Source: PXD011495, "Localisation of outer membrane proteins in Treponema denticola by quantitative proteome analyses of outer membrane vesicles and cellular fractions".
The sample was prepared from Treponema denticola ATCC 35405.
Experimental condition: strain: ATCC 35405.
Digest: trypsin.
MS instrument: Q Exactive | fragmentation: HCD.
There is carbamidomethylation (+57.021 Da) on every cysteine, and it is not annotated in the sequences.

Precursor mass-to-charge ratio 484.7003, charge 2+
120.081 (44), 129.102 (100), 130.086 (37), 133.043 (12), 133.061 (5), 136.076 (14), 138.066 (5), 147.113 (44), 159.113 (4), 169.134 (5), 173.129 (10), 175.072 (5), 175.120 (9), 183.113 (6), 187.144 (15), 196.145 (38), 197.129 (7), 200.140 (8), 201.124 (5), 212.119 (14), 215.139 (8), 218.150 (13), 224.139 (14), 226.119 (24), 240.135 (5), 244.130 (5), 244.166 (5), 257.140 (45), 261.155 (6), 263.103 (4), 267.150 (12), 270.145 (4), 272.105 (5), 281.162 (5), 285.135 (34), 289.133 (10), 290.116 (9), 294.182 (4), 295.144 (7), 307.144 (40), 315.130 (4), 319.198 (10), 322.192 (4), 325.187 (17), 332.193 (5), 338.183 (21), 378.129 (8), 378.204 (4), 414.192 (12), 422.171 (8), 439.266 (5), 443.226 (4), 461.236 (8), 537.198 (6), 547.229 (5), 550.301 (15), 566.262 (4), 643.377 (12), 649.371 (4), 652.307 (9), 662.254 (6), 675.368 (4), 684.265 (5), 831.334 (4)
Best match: HFFDDCK
Reliability: 0.99
Mods: only the fixed ones
Precursor mass error: +0.3 ppm
Explained intensity: 52%
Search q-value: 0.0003
Protein: Pyruvate, phosphate dikinase (TDE_0844, Q73PF5)
Species: Treponema denticola
Measured neutral mass: 967.386 Da
Order not shown by the fragments: none
Ions assigned: 129.102 is y1-H2O; 257.140 is a2; 120.081 is Imm-F; 147.113 is y1; 307.144 is y2; 130.086 is y1-NH3; 285.135 is b2; 133.043 is Imm-C(cam); 414.192 is b3-H2O; 289.133 is y2-H2O; 290.116 is y2-NH3; 422.171 is y3; 378.129 is internal FDD; 537.198 is y4; 662.254 is b5; 684.265 is y5; 547.229 is b4; 831.334 is y6